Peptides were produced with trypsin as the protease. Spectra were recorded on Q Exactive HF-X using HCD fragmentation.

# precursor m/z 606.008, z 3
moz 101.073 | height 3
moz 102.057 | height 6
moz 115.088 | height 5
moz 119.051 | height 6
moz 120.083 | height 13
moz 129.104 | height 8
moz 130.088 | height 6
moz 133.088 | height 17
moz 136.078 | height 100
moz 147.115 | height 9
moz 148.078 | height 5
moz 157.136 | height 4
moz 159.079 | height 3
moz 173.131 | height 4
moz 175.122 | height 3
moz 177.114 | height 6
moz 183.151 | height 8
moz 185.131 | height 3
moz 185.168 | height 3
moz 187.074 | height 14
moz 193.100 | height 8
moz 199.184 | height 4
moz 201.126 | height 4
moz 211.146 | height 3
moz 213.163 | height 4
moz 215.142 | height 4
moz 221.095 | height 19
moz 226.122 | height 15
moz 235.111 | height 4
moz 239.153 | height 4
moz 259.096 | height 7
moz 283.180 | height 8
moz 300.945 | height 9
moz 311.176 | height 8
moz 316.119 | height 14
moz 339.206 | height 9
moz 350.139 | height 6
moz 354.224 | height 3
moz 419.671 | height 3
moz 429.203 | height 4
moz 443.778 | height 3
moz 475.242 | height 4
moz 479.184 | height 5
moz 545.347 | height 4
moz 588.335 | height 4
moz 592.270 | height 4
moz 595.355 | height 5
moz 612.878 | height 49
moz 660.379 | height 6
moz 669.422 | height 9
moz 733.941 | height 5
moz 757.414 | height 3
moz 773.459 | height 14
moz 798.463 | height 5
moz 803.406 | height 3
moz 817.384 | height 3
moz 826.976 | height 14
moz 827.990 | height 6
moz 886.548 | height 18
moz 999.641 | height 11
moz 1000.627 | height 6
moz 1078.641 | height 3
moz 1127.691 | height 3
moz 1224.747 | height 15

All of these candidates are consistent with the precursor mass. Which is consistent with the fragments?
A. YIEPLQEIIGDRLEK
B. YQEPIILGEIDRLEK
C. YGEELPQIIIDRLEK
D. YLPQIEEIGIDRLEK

Candidate C: YGEELPQIIIDRLEK. b and y ion matches: 4 for A, 5 for B, 18 for C and 5 for D.

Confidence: 0.99
Peak labels:
m/z 147.115: y1
m/z 545.347: y4
m/z 660.379: y5
m/z 773.459: y6
m/z 886.548: y7
m/z 443.778: y7++
m/z 999.641: y8
m/z 1127.691: y9
m/z 1224.747: y10
m/z 612.878: y10++
m/z 669.422: y11++
m/z 733.941: y12++
m/z 798.463: y13++
m/z 826.976: y14++
m/z 221.095: b2
m/z 350.139: b3
m/z 479.184: b4
m/z 592.270: b5
m/z 817.384: b7
m/z 129.104: y1-H2O
m/z 130.088: y1-NH3
m/z 193.100: a2
m/z 159.079: internal GE-CO
m/z 183.151: internal LP-CO
m/z 187.074: internal GE
m/z 211.146: internal LP
m/z 226.122: internal PQ
m/z 259.096: internal EE
m/z 316.119: internal GEE
m/z 339.206: internal LPQ
m/z 429.203: internal GEEL
m/z 101.073: imm(Q)
m/z 102.057: imm(E)
m/z 136.078: imm(Y)